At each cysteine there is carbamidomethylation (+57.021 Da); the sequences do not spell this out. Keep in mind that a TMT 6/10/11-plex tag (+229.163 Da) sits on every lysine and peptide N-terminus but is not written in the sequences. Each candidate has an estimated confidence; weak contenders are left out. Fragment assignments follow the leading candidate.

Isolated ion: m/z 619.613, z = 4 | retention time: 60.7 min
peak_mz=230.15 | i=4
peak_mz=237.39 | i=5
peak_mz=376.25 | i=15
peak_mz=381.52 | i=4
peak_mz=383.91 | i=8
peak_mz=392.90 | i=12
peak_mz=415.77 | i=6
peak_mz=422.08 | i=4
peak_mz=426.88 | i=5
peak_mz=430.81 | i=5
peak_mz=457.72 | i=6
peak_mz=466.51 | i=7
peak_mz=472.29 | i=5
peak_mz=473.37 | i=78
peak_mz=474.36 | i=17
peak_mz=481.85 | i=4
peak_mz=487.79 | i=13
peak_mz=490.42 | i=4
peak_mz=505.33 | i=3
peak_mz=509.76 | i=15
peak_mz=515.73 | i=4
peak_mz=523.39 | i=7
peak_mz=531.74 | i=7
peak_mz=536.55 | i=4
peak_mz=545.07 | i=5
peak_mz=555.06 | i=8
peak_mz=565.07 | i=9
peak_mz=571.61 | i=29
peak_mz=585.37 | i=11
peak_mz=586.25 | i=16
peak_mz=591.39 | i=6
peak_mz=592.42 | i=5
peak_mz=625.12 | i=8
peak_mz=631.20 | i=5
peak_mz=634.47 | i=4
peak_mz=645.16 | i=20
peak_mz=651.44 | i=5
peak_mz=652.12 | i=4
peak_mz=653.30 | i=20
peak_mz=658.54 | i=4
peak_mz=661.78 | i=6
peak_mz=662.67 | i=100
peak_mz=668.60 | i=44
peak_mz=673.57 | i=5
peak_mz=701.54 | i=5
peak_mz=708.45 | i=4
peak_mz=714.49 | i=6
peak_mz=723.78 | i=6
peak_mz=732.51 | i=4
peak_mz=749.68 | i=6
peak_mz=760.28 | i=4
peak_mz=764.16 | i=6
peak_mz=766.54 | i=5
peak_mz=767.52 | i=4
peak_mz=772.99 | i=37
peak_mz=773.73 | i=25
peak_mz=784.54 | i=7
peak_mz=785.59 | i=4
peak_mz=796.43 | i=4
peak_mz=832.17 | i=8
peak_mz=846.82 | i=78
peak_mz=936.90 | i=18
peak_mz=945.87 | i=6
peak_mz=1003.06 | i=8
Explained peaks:
mz,ion
376.25,y1+ +K
473.37,y2+ +P
586.25,y3+ +L
784.54,y5+ +PT
392.90,y5++
772.99,b9++
846.82,b10++ +F
766.54,y5-H2O+
474.36,y2+ iso1
785.59,y5+ iso1
Top candidate: KLEEQEETVFPTLPK (0.99)
PTMs: only the fixed ones
Calculated monoisotopic mass: 2474.4241 Da
Share of listed intensity explained: 34%
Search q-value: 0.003

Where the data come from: Sample origin: Pelagomonas calceolata. Recorded for this sample: strain: CCMP1756; material: cells; medium: Aquil synthetic seawater; mixed conditions: iron replete, deplete and resupply at high and low light, day and night, plus pooled reference; fraction: 10. Proteins were cut into peptides with trypsin. The fragmentation method was CID, and the measurements were made on LTQ Orbitrap Velos. Expect fragment mass errors of up to 0.5 m/z.